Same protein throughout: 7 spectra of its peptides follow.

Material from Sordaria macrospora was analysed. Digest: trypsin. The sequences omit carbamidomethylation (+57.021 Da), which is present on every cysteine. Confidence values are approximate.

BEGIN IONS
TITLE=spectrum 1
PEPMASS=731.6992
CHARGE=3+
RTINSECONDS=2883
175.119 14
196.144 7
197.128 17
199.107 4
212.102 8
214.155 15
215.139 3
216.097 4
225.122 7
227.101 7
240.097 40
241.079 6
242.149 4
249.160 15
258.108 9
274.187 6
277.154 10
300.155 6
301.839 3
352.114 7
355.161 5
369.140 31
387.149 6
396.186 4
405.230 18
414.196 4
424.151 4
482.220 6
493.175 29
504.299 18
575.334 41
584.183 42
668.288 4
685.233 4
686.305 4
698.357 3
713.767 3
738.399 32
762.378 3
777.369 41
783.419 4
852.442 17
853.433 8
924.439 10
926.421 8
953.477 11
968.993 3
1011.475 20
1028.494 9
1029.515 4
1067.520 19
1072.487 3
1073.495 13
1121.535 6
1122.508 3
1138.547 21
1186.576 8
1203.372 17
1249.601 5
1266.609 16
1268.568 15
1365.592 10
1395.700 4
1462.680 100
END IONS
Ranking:
- EQELEGLKQANTNYAVMVR 90%
Annotated peaks:
575.334,y5+
240.097,b2-H2O+
738.399,y6+
369.140,b3-H2O+
1138.547,y10+
1067.520,y9+
504.299,y4+
405.230,y3+
852.442,y7+
1266.609,y11+
175.119,y1+
953.477,y8+
258.108,b2+
1121.535,y10-NH3+
482.220,b4-H2O+
300.155,int LEG
387.149,b3+
274.187,y2+
241.079,b2-NH3+
1249.601,y11-NH3+
686.305,b6+
668.288,b6-H2O+

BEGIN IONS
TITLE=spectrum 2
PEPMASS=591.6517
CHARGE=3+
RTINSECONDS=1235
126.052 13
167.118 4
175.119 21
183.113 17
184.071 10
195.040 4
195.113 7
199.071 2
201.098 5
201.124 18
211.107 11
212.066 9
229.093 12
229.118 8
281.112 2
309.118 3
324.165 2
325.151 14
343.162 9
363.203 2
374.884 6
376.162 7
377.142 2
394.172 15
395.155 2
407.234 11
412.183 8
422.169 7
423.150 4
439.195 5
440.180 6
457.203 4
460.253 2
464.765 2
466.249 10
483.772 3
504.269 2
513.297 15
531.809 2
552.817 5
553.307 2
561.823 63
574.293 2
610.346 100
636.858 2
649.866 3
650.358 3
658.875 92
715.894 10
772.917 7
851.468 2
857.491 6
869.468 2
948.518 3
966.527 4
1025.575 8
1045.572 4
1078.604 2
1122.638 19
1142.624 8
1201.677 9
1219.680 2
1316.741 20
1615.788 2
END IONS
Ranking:
- EVNNPPPPAPVATGTRR 99%
Annotated peaks:
610.346,y12++
658.875,y13++
561.823,y11++
175.119,y1+
1316.741,y13+
1122.638,y11+
201.124,a2+
513.297,y10++
325.151,b3-H2O+
229.093,int NN
211.107,b2-H2O+
715.894,y14++
343.162,b3+
1201.677,y12-H2O+
229.118,b2+
1025.575,y10+
195.113,int PP
772.917,y15++
857.491,y8+
440.180,b4-NH3+
552.817,y11-H2O++
201.098,int NN-CO
439.195,b4-H2O+
457.203,b4+
167.118,int PP-CO
650.358,y13-NH3++
649.866,y13-H2O++
553.307,y11-NH3++
363.203,int PPPA
464.765,y9++
1219.680,y12+
460.253,int PPPPA

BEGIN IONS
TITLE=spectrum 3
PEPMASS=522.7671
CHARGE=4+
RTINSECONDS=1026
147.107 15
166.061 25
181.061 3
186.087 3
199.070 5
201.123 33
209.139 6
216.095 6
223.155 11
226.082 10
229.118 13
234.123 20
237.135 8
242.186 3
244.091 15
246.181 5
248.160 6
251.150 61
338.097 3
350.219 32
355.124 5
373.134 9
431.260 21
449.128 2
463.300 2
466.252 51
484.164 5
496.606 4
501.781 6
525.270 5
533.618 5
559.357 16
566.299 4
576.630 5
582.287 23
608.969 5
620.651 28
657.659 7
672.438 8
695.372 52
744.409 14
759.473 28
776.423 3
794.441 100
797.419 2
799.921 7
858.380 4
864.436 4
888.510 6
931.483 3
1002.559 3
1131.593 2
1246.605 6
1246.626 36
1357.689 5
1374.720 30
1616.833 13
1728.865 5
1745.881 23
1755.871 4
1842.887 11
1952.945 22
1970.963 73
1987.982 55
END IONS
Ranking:
- VENEELKDENESLKGQVK 99%
Annotated peaks:
1970.963,y17-H2O+
1246.626,y11+
201.123,a2+
1374.720,y12+
759.473,y7+
620.651,y16+++
1745.881,y15+
431.260,y4+
559.357,y5+
744.409,y13++
1616.833,y14+
229.118,b2+
1842.887,b16+
373.134,int ENE
672.438,y6+
799.921,y14-H2O++
888.510,y8+
501.781,y9++
1357.689,y12-NH3+
355.124,int ENE-H2O
246.181,y2+
1728.865,y15-NH3+
566.299,y10++
864.436,y15-H2O++
496.606,y13+++
1002.559,y9+
1131.593,y10+
Likely co-fragmented peptide: IHVLGGGYTK [z=2] - y2+ 248.160, b2+ 251.150, b3+ 350.219, b4+ 463.300, y5+ 525.270, y6+ 582.287, y7+ 695.372, y8+ 794.441

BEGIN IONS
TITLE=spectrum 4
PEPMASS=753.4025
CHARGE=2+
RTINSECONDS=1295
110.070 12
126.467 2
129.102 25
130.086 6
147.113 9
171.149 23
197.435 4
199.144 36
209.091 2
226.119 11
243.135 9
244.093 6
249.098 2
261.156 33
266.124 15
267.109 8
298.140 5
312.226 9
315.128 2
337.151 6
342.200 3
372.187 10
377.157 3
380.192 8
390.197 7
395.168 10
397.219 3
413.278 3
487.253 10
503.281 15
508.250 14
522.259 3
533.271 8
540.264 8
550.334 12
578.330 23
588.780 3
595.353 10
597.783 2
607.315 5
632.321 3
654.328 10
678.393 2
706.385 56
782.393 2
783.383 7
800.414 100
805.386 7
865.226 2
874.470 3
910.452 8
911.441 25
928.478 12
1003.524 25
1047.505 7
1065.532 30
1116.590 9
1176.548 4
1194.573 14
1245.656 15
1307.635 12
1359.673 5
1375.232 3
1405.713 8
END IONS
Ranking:
- VVIEHQPAELENK 99%
Annotated peaks:
800.414,y7+
706.385,b6+
199.144,b2+
261.156,y2+
1065.532,y9+
1003.524,b9+
129.102,y1-H2O+
911.441,y8-NH3+
578.330,b5+
171.149,a2+
503.281,y4+
1245.656,b11+
266.124,int HQ
1194.573,y10+
508.250,int IEHQ
1307.635,y11+
110.070,imm. H
550.334,a5+
928.478,y8+
226.119,int QP
654.328,y11++
395.168,int EHQ
372.187,y3-H2O+
1116.590,b10+
312.226,b3+
147.113,y1+
243.135,int IE
533.271,y9++
267.109,int EH
540.264,int PAELE
910.452,y8-H2O+
380.192,int IEH
390.197,y3+
1047.505,y9-H2O+
783.383,y7-NH3+
130.086,y1-NH3+
244.093,int EN
1359.673,b12+
298.140,int PAE
1176.548,y10-H2O+
632.321,y5+
874.470,b8+
588.780,y10-H2O++
342.200,int VIE
377.157,int EHQ-H2O
678.393,a6+
249.098,int EH-H2O
782.393,y7-H2O+
597.783,y10++

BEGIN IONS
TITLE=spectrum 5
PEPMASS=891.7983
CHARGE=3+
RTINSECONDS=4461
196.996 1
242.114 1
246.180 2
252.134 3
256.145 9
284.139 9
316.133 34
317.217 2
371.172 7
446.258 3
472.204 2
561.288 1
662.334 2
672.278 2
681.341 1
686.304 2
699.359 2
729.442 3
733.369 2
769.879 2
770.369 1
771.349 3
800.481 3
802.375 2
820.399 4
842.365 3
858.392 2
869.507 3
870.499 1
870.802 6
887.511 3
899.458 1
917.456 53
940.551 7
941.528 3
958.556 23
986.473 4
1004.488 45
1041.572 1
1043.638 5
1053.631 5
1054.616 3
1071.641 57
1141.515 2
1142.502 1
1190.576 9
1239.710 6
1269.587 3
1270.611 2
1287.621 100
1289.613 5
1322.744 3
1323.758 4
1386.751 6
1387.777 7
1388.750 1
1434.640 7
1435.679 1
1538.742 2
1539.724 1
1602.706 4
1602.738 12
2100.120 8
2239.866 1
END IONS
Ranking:
- KLSISSIASALPAM[Oxidation]PWSPSATDEAVK 99%
Annotated peaks:
1287.621,y12+
1071.641,b11+
917.456,y9+
1004.488,y10+
316.133,int PAM[Oxidation]
958.556,b10+
1602.738,y15+
256.145,int PW-CO
284.139,int PW
1190.576,y11+
940.551,b10-H2O+
1434.640,y13+
371.172,int PWS
1386.751,b14+
1239.710,b13+
1043.638,a11+
1053.631,b11-H2O+
986.473,y10-H2O+
820.399,y8+
1054.616,b11-NH3+
729.442,b7+
800.481,b8+
887.511,b9+
1269.587,y12-H2O+
446.258,y4+
941.528,b10-NH3+
869.507,b9-H2O+
662.334,y6+
472.204,int PSATD
733.369,y7+
317.217,y3+
1270.611,y12-NH3+
246.180,y2+
1538.742,y15-CH4SO+
561.288,y5+
899.458,y9-H2O+
870.499,b9-NH3+

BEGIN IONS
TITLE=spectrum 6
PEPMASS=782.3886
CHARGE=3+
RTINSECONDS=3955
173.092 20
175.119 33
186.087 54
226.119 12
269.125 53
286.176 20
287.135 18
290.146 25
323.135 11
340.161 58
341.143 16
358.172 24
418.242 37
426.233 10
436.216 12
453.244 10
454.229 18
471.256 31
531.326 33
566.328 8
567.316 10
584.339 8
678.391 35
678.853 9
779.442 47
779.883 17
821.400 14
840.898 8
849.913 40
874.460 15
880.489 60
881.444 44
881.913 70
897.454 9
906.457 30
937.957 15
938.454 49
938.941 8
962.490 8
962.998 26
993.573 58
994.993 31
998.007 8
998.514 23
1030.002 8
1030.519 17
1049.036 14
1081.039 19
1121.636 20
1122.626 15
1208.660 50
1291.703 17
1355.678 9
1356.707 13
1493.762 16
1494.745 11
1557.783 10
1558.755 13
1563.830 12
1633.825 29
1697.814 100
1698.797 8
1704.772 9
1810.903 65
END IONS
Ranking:
- NATALLGM[Oxidation]SDM[Oxidation]SQLTTFLKDR 99%
Annotated peaks:
1697.814,y15-CH4SO+
1810.903,y16-CH4SO+
880.489,y7+
340.161,b4-H2O+
993.573,y8+
186.087,b2+
269.125,b3-H2O+
1208.660,y10+
779.442,y6+
418.242,y3+
678.391,y5+
531.326,y4+
175.119,y1+
471.256,b5+
290.146,y2+
358.172,b4+
286.176,int TAL
1121.636,y9+
173.092,int AT
287.135,b3+
454.229,b5-NH3+
1291.703,y11-CH4SO+
1493.762,y13-CH4SO+
341.143,b4-NH3+
937.957,y16++
567.316,b6-NH3+
453.244,b5-H2O+
1704.772,y14+
998.007,y18-CH4SO++
566.328,b6-H2O+
1030.002,y18++
584.339,b6+

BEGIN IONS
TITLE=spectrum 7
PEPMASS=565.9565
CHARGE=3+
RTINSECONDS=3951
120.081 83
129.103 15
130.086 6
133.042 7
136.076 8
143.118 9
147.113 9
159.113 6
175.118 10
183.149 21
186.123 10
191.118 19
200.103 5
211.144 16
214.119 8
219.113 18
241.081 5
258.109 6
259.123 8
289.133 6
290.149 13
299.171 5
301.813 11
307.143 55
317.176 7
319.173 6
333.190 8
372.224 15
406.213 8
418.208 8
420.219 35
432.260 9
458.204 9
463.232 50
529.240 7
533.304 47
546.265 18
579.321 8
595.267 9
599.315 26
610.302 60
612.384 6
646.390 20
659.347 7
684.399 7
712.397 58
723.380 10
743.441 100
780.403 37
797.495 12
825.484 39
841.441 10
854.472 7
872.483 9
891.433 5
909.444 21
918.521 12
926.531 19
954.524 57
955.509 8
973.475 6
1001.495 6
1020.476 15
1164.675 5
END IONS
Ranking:
- FAAAQGLQEGLFGVCK 99%
Annotated peaks:
120.081,imm. F
610.302,y5+
307.143,y2+
463.232,y4+
780.403,y7+
909.444,y8+
191.118,a2+
546.265,b6+
219.113,b2+
1020.476,y9-NH3+
129.103,y1-H2O+
290.149,b3+
723.380,y6+
147.113,y1+
214.119,int AAA
406.213,y3+
529.240,b6-NH3+
133.042,imm. C(cam)
659.347,b7+
289.133,y2-H2O+
130.086,y1-NH3+
973.475,b10+
299.171,int QGL
891.433,y8-H2O+
Likely co-fragmented peptide: LREAELLEPLLSSAR [z=3] - y1+ 175.118, y3+ 333.190, y4+ 420.219, y5+ 533.304, b5+ 599.315, y6+ 646.390, b6+ 712.397, y7+ 743.441, b7+ 825.484, y8+ 872.483, b8+ 954.524

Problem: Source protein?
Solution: GTPase-activating protein GYP5 (SMACR_06265, A0A8S8ZK03).

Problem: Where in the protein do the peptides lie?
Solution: KLSISSIASALPAMPWSPSATDEAVK (198-223), EVNNPPPPAPVATGTRR (271-287), FAAAQGLQEGLFGVCK (547-562), NATALLGMSDMSQLTTFLKDR (693-713), EQELEGLKQANTNYAVMVR (783-801), VENEELKDENESLKGQVK (826-843), VVIEHQPAELENK (847-859).

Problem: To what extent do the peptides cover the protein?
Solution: Coverage = 130/923 residues = 14%.